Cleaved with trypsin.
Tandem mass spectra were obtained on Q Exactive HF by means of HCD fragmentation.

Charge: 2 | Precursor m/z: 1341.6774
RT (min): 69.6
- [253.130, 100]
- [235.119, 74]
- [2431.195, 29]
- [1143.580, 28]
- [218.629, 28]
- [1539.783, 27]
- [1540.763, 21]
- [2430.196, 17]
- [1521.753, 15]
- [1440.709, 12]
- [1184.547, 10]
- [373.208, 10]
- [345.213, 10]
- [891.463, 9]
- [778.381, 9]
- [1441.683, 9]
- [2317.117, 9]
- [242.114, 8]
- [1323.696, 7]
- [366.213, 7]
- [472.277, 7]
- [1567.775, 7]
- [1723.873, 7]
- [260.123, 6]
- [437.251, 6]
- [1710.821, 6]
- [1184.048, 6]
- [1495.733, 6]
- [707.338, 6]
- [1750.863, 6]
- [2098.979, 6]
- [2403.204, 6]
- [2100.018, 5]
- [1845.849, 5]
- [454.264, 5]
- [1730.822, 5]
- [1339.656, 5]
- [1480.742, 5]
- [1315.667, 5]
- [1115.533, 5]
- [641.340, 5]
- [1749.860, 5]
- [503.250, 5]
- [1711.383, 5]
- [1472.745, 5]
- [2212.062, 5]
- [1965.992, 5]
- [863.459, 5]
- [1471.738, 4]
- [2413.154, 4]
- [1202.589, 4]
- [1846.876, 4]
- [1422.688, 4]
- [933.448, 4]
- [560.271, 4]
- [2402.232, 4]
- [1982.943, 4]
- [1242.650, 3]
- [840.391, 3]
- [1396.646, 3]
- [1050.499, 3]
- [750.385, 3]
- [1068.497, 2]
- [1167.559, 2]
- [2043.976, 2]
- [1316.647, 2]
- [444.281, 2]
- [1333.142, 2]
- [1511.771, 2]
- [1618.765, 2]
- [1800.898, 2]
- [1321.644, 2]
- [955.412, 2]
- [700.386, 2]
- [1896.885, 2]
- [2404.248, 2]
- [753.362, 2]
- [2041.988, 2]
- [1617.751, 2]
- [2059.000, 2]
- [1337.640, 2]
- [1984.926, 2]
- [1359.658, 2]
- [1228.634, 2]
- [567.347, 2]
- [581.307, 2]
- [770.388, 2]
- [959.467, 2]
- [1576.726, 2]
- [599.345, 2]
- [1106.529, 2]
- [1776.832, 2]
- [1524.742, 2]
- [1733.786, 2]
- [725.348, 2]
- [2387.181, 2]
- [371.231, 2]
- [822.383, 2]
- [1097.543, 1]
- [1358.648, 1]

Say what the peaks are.
253.130 y2+ +PH; 366.213 y3+ +L; 437.251 y4+ +A; 641.340 y6+ +GF; 770.388 y7+ +E; 933.448 y8+ +Y; 1143.580 y10+ +PI; 1242.650 y11+ +V; 1480.742 y13+ +HT; 1567.775 y14+ +S; 1723.873 y16+ +GV; 1982.943 y19+ +SGD; 260.123 b3+ +TTG; 373.208 b4+ +I; 472.277 b5+ +V; 700.386 b7+ +LD; 959.467 b10+ +SGD; 1202.589 b13+ +GVS; 1339.656 b14+ +H; 1440.709 b15+ +T; 1539.783 b16+ +V; 2041.988 b20+; 2317.117 b23+ +GFA; 2430.196 b24+ +L; 235.119 y2-H2O+; 242.114 b3-H2O+; 454.264 b5-H2O+; 567.347 b6-H2O+; 1097.543 b12-H2O+; 1321.644 b14-H2O+; 1422.688 b15-H2O+; 1521.753 b16-H2O+; 345.213 a4+; 444.281 a5+; 1511.771 a16+; 2402.232 a24+; 1333.142 p-NH3++; 371.231 internal-TGIV; 503.250 internal-PIYE; 560.271 internal-PIYEG; 707.338 internal-PIYEGF; 2431.195 b24+ iso1

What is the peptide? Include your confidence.
TTGIVLDSGDGVSHTVPIYEGFALPH, 99%

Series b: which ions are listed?
b3, b4, b5, b7, b10, b13, b14, b15, b16, b20, b23 and b24.

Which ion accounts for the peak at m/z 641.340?
m/z 641.340 corresponds to y6+, i.e. the last 6 residues (GFALPH), charge 1+.

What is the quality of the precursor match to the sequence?
That is an error of +2.4 ppm, since the calculated m/z is 1341.6741.